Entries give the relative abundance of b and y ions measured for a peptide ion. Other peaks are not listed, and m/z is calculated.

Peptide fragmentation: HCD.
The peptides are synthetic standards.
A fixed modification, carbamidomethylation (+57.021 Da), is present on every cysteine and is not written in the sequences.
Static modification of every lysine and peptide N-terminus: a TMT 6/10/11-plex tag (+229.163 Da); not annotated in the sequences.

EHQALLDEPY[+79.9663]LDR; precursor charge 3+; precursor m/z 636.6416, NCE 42
moz:175.119 | height:0.36 | id:y1
moz:248.639 | height:0.09 | id:b2(2+)
moz:290.146 | height:0.06 | id:y2
moz:312.669 | height:1.00 | id:b3(2+)
moz:348.187 | height:0.57 | id:b4(2+)
moz:359.213 | height:0.20 | id:b1
moz:372.160 | height:0.10 | id:y5(2+)
moz:403.230 | height:0.05 | id:y3
moz:404.729 | height:0.04 | id:b5(2+)
moz:496.272 | height:0.61 | id:b2
moz:518.785 | height:0.01 | id:b7(2+)
moz:624.330 | height:0.13 | id:b3
moz:646.260 | height:0.06 | id:y4
moz:695.367 | height:0.14 | id:b4
moz:743.312 | height:0.31 | id:y5
moz:808.451 | height:0.03 | id:b5
moz:872.355 | height:0.02 | id:y6
moz:987.382 | height:0.09 | id:y7
moz:1100.466 | height:0.05 | id:y8
moz:1213.550 | height:0.02 | id:y9
moz:1284.587 | height:0.01 | id:y10

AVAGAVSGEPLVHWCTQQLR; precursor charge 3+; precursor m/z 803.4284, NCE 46
moz:175.119 | height:0.25 | id:y1
moz:288.203 | height:0.04 | id:y2
moz:301.207 | height:0.45 | id:b1
moz:400.276 | height:0.34 | id:b2
moz:416.262 | height:0.04 | id:y3
moz:471.313 | height:0.25 | id:b3
moz:528.334 | height:0.61 | id:b4
moz:544.320 | height:0.06 | id:y4
moz:564.772 | height:0.01 | id:y8(2+)
moz:599.371 | height:1.00 | id:b5
moz:645.368 | height:0.08 | id:y5
moz:698.440 | height:0.30 | id:b6
moz:785.472 | height:0.13 | id:b7
moz:805.398 | height:0.18 | id:y6
moz:842.493 | height:0.13 | id:b8
moz:971.536 | height:0.23 | id:b9
moz:991.478 | height:0.21 | id:y7
moz:1068.589 | height:0.01 | id:b10
moz:1128.537 | height:0.08 | id:y8
moz:1181.673 | height:0.01 | id:b11
moz:1227.605 | height:0.03 | id:y9
moz:1437.742 | height:0.02 | id:y11

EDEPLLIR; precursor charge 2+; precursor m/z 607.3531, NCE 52
moz:175.119 | height:0.68 | id:y1
moz:288.203 | height:0.10 | id:y2
moz:359.213 | height:0.20 | id:b1
moz:401.287 | height:0.04 | id:y3
moz:474.240 | height:1.00 | id:b2
moz:514.371 | height:0.03 | id:y4
moz:603.282 | height:0.78 | id:b3
moz:611.424 | height:0.21 | id:y5
moz:700.335 | height:0.21 | id:b4
moz:740.466 | height:0.06 | id:y6
moz:813.419 | height:0.09 | id:b5
moz:855.493 | height:0.01 | id:y7